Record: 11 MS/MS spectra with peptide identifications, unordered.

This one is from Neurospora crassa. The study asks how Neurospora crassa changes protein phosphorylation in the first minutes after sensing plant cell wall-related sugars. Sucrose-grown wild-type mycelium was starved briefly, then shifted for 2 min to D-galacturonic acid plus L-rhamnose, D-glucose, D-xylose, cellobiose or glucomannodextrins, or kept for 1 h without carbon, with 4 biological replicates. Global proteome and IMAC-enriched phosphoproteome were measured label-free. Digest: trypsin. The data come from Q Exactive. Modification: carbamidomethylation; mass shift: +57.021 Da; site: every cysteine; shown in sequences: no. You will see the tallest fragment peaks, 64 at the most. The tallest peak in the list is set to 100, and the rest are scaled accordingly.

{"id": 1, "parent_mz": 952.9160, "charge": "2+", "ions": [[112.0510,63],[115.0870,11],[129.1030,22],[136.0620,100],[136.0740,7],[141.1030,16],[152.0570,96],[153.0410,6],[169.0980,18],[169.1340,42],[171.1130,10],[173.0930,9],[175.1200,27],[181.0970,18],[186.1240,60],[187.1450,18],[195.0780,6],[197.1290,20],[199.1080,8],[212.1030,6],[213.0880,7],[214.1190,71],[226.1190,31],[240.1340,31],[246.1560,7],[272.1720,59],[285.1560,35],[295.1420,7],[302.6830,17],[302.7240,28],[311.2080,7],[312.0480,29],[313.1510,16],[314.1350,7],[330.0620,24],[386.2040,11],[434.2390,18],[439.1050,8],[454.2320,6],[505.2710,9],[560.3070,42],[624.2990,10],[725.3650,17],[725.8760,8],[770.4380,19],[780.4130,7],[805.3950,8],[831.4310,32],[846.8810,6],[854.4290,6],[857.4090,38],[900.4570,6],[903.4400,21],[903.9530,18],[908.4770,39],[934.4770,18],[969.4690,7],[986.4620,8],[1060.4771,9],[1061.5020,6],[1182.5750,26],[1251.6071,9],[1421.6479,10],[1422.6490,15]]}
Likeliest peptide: NVATPTYCS[Phospho]PTQASTAR
Conf.: probable, 95%
Peak identities: 175.12 y1, 246.16 y2, 434.24 y4, 505.27 y5, 831.43 y8, 214.12 b2, 285.16 b3, 386.20 b4, 900.46 y9-98, 1060.48 y10-98, 1421.65 y13-98, 186.12 a2, 136.07 Imm-Y, 1422.65 y13-98 iso1

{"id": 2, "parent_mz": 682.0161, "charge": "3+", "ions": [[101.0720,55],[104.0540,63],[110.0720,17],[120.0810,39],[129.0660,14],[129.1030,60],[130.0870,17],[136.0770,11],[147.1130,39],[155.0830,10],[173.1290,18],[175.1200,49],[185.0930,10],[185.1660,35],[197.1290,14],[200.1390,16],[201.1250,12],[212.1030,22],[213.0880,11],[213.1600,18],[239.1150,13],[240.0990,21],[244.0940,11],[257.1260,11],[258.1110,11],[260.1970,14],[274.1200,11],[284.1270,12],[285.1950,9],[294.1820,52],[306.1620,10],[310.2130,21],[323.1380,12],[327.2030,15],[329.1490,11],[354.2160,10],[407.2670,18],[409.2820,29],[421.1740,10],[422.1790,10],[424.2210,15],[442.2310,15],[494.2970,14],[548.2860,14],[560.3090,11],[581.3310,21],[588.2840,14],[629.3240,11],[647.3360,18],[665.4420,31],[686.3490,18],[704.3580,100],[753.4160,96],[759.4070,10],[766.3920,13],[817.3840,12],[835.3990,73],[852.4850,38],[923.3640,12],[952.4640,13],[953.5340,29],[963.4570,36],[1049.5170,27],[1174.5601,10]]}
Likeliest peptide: KGVSSTSGMQQTVATSSLFK
Conf.: confident, 99%
Peak identities: 147.11 y1, 294.18 y2, 407.27 y3, 494.30 y4, 581.33 y5, 753.42 y7, 852.49 y8, 953.53 y9, 285.20 b3, 560.31 b6, 647.34 b7, 704.36 b8, 835.40 b9, 963.46 b10, 129.10 y1-18, 130.09 y1-17, 354.22 b4-18, 442.23 b5-17, 629.32 b7-18, 686.35 b8-18, 817.38 b9-18, 1174.56 b12-18, 173.13 internal-TV-28, 201.13 internal-TV, 257.13 internal-QQ, 101.07 Imm-Q, 104.05 Imm-M, 120.08 Imm-F

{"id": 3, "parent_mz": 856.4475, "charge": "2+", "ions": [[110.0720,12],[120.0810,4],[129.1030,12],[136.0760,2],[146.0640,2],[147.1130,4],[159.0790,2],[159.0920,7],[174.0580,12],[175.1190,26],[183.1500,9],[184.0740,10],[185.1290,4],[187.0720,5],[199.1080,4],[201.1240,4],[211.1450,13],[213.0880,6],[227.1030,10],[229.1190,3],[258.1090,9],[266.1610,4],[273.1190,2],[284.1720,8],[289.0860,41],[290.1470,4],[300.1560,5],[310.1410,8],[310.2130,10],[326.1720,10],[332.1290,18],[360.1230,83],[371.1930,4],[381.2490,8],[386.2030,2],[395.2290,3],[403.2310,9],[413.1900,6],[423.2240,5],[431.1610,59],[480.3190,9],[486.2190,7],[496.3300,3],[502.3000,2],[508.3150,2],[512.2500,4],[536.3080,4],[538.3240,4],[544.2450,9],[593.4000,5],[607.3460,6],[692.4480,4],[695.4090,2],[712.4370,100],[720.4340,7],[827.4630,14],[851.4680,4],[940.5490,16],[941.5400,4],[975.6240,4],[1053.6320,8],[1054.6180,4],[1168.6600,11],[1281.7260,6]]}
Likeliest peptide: [Acetyl]-MDAALDILDPLVLDR
Conf.: confident, 99%
Peak identities: 175.12 y1, 290.15 y2, 403.23 y3, 502.30 y4, 712.44 y6, 827.46 y7, 940.55 y8, 1053.63 y9, 1168.66 y10, 174.06 b1, 289.09 b2, 360.12 b3, 431.16 b4, 544.25 b5, 273.12 y2-17, 386.20 y3-17, 695.41 y6-17, 146.06 a1, 332.13 a3, 183.15 internal-PL-28, 185.13 internal-AL, 187.07 internal-DA, 201.12 internal-LD-28, 211.15 internal-PL, 213.09 internal-DP, 229.12 internal-LD, 258.11 internal-DAA, 300.16 internal-ALD, 310.21 internal-PLV, 326.17 internal-LDP, 371.19 internal-DAAL, 538.32 internal-PLVLD

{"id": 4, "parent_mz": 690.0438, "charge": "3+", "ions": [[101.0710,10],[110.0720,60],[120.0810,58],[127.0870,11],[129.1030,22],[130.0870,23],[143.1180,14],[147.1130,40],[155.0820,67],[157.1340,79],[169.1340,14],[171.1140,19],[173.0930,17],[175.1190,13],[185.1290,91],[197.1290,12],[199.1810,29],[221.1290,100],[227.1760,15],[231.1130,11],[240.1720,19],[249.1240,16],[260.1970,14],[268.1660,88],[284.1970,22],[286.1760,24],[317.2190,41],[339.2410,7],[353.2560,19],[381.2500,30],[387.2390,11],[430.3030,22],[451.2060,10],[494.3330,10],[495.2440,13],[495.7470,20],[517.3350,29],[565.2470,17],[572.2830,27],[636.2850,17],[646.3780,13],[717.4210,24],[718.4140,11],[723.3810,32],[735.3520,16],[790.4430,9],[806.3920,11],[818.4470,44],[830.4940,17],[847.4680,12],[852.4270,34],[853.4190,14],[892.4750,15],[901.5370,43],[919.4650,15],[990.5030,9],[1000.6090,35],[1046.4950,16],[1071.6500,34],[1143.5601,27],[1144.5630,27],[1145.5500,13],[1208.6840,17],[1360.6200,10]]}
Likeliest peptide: LATFGGAGGQHAVAIAESLGIK
Conf.: confident, 99%
Peak identities: 147.11 y1, 260.20 y2, 317.22 y3, 430.30 y4, 517.34 y5, 646.38 y6, 717.42 y7, 830.49 y8, 901.54 y9, 1000.61 y10, 1071.65 y11, 818.45 y18^2+, 185.13 b2, 286.18 b3, 129.10 y1-18, 130.09 y1-17, 268.17 b3-18, 157.13 a2, 143.12 internal-AV-28, 155.08 internal-AT-18, 171.11 internal-AV, 173.09 internal-AT, 221.13 internal-TF-28, 231.11 internal-TF-18, 249.12 internal-TF, 284.20 internal-VAI, 101.07 Imm-Q, 110.07 Imm-H, 120.08 Imm-F

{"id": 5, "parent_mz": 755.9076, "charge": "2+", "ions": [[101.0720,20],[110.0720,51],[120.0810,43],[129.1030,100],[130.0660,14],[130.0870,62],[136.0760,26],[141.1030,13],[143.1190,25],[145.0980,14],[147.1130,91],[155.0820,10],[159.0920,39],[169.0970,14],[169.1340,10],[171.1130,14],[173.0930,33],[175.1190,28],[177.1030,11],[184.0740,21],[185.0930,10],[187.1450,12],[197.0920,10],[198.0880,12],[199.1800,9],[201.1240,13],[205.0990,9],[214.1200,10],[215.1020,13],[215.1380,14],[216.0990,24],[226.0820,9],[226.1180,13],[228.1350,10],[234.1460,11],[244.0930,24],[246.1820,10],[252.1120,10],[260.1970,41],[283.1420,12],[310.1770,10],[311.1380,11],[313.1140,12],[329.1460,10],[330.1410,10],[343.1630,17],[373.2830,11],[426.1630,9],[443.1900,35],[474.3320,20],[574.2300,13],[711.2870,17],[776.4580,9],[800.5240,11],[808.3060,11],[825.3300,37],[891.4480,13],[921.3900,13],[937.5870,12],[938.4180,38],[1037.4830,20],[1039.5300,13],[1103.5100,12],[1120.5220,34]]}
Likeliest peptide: [Acetyl]-ATNNMHNLVTLIK
Conf.: confident, 99%
Peak identities: 147.11 y1, 260.20 y2, 373.28 y3, 474.33 y4, 800.52 y7, 937.59 y8, 215.10 b2, 329.15 b3, 443.19 b4, 574.23 b5, 711.29 b6, 825.33 b7, 938.42 b8, 1037.48 b9, 129.10 y1-18, 130.09 y1-17, 197.09 b2-18, 311.14 b3-18, 426.16 b4-17, 808.31 b7-17, 921.39 b8-17, 1120.52 b10-18, 187.15 internal-TL-28, 198.09 internal-TN-18, 201.12 internal-VT, 215.14 internal-TL, 216.10 internal-TN, 228.14 internal-NL, 330.14 internal-TNN, 110.07 Imm-H

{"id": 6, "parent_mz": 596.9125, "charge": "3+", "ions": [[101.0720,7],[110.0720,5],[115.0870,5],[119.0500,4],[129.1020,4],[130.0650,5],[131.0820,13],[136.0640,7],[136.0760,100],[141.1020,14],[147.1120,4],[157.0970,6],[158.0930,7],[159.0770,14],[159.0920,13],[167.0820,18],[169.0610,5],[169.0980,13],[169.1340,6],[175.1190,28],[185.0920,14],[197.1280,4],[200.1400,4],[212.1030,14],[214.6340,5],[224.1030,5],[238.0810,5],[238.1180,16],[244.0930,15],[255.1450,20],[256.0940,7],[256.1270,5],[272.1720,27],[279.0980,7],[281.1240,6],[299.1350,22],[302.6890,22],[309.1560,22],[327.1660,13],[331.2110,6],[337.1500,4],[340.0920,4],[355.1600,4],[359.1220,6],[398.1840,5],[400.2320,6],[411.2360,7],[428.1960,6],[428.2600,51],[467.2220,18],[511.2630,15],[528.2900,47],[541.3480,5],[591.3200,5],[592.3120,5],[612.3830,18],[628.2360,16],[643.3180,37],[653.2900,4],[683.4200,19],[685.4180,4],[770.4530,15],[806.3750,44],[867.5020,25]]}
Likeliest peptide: AST[Phospho]WQDDVYDQQPR
Conf.: probable, 85%
Alternative assignments: AS[Phospho]TWQDDVYDQQPR [unlikely, 15%]
Peak identities (first sequence): 175.12 y1, 272.17 y2, 400.23 y3, 528.29 y4, 643.32 y5, 806.38 y6, 159.08 b2, 340.09 b3, 158.09 y1-17, 255.15 y2-17, 511.26 y4-17, 428.20 b4-98, 131.08 a2, 244.09 internal-QD, 279.10 internal-YD, 359.12 internal-QDD, 101.07 Imm-Q, 136.08 Imm-Y, 159.09 Imm-W

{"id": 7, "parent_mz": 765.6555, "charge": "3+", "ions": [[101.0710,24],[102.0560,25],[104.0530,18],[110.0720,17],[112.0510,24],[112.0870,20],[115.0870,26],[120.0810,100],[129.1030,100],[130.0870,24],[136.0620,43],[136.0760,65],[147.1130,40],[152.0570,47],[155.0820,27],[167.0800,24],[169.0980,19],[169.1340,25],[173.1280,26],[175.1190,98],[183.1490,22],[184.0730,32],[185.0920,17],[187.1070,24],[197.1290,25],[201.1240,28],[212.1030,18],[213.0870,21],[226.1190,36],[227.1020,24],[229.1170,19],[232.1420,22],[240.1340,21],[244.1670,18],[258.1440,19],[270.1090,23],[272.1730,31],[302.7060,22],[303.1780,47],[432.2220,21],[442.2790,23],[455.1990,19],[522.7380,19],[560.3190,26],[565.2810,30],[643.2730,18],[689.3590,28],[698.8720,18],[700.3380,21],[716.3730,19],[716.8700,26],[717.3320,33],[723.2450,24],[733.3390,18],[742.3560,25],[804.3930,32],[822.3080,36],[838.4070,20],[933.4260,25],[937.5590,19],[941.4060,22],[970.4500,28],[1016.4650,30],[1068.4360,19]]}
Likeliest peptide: RNS[Phospho]DTSVLDLT[Phospho]EDEKEQR
Conf.: probable, 85%
Alternative assignments: RNSDT[Phospho]SVLDLT[Phospho]EDEKEQR [unlikely, 5%]; RNSDTS[Phospho]VLDLT[Phospho]EDEKEQR [unlikely, 5%]
Peak identities (first sequence): 175.12 y1, 303.18 y2, 432.22 y3, 560.32 y4, 689.36 y5, 804.39 y6, 933.43 y7, 1068.44 b9, 1016.47 y8-98, 565.28 y9-98^2+, 455.20 b4-98, 643.27 b6-98, 723.25 b6-18, 742.36 b7-98, 822.31 b7-18, 970.45 b9-98, 101.07 Imm-Q, 102.06 Imm-E, 112.09 Imm-R-17

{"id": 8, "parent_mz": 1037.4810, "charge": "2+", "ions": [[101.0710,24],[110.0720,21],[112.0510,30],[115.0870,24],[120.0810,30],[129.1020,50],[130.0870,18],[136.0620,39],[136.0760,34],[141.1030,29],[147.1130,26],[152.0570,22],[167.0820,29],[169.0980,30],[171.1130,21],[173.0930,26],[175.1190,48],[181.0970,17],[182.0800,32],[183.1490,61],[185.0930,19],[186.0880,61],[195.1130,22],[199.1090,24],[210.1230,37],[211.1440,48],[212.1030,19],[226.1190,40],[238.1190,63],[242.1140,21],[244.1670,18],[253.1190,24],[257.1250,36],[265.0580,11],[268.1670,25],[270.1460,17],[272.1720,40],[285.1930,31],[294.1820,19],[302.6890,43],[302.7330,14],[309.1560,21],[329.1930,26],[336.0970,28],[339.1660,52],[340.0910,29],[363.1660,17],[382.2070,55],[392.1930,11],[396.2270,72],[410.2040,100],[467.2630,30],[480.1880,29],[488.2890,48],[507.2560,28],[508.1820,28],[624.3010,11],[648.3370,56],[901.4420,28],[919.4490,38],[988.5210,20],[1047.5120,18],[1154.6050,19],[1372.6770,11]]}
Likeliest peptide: TAS[Phospho]PAPPPPVSNETPLGQAY
Conf.: probable, 90%
Peak identities: 182.08 y1, 253.12 y2, 648.34 y6, 1372.68 y13, 173.09 b2, 340.09 b3, 508.18 b5, 363.17 y3-18, 242.11 b3-98, 339.17 b4-98, 410.20 b5-98, 507.26 b6-98, 480.19 a5, 257.13 internal-GQA, 268.17 internal-PLG, 294.18 internal-PPV, 336.10 internal-AS[Phospho]P, 396.23 internal-PLGQ, 467.26 internal-PLGQA, 488.29 internal-PPPPV, 624.30 internal-PPVSNE, 101.07 Imm-Q, 136.08 Imm-Y

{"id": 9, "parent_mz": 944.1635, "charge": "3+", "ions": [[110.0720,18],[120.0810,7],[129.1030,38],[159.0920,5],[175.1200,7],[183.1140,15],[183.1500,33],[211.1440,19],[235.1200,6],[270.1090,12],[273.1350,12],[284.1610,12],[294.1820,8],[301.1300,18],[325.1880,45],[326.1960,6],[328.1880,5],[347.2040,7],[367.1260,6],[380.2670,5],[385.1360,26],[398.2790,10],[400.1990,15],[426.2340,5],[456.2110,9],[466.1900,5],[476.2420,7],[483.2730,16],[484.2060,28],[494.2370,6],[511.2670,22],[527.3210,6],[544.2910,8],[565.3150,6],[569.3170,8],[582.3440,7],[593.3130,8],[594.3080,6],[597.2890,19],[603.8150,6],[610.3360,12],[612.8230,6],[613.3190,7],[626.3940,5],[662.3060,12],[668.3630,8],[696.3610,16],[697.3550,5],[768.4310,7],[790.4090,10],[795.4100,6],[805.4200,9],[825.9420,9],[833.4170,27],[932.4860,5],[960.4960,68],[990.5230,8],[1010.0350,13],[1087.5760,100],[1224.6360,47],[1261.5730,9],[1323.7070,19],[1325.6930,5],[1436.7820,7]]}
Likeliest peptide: VTTPINWVPGDDVIVHPSIKGEEATR
Conf.: confident, 99%
Peak identities: 175.12 y1, 347.20 y3, 476.24 y4, 662.31 y6, 790.41 y7, 990.52 y9, 1087.58 y10, 544.29 y10^2+, 1224.64 y11, 612.82 y11^2+, 1323.71 y12, 1436.78 y13, 768.43 y14^2+, 825.94 y15^2+, 960.50 y18^2+, 1010.04 y19^2+, 603.82 y11-18^2+, 183.11 b2-18, 284.16 b3-18, 795.41 b7-17, 183.15 internal-PI-28, 211.14 internal-PI, 235.12 internal-HP, 270.11 internal-PGD, 273.14 internal-NW-28, 301.13 internal-NW, 325.19 internal-PIN, 328.19 internal-DVI, 385.14 internal-PGDD, 400.20 internal-NWV, 426.23 internal-TPIN, 484.21 internal-PGDDV, 511.27 internal-PINW, 597.29 internal-PGDDVI, 610.34 internal-PINWV, 110.07 Imm-H, 159.09 Imm-W, 613.32 y11^2+ iso1

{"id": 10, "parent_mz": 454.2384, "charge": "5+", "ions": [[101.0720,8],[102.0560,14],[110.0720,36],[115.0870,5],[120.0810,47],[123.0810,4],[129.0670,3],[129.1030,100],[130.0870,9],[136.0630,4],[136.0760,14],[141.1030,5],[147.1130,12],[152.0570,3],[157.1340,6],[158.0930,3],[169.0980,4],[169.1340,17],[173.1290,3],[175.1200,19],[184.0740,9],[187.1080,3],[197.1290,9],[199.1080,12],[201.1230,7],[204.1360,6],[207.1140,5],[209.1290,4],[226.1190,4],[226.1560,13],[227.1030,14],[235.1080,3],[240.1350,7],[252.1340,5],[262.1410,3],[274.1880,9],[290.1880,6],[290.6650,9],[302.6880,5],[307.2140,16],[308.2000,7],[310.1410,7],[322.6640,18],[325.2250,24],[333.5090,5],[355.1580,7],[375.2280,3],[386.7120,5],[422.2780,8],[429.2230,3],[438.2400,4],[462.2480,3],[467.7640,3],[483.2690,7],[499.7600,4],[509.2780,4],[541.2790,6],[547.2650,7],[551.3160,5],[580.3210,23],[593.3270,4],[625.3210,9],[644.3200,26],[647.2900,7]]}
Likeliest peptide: KPVPEQLKPAT[Phospho]PEKPPM[Oxidation]QR
Conf.: confident, 99%
Peak identities: 175.12 y1, 547.27 y4, 644.32 y5, 322.66 y5^2+, 386.71 y6^2+, 499.76 y8^2+, 333.51 y8^3+, 226.16 b2, 325.23 b3, 422.28 b4, 551.32 b5, 158.09 y1-17, 483.27 y4-64, 580.32 y5-64, 290.67 y5-64^2+, 467.76 y8-64^2+, 541.28 y9-98^2+, 625.32 y11-98^2+, 209.13 b2-17, 307.21 b3-18, 308.20 b3-17, 101.07 Imm-Q, 102.06 Imm-E

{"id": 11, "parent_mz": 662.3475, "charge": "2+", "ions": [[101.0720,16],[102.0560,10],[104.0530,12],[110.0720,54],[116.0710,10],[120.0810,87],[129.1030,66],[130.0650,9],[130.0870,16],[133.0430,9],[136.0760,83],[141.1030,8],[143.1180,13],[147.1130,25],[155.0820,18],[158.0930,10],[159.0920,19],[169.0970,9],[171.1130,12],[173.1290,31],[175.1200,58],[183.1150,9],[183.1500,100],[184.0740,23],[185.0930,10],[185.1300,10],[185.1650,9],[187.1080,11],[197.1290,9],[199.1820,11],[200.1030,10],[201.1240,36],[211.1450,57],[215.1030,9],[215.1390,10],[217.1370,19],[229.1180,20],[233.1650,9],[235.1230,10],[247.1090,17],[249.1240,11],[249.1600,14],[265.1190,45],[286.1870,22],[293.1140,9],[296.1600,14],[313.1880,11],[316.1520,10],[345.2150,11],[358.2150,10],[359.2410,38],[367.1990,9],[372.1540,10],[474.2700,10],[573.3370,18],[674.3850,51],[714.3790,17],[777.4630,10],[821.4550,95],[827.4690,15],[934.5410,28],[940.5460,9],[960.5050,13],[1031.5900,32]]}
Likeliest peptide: EYPLFTVDLAR
Conf.: confident, 99%
Peak identities: 175.12 y1, 359.24 y3, 474.27 y4, 573.34 y5, 674.39 y6, 821.46 y7, 934.54 y8, 1031.59 y9, 293.11 b2, 158.09 y1-17, 372.15 b3-18, 102.06 a1, 265.12 a2, 316.15 internal-TVD, 358.22 internal-PLF, 120.08 Imm-F, 136.08 Imm-Y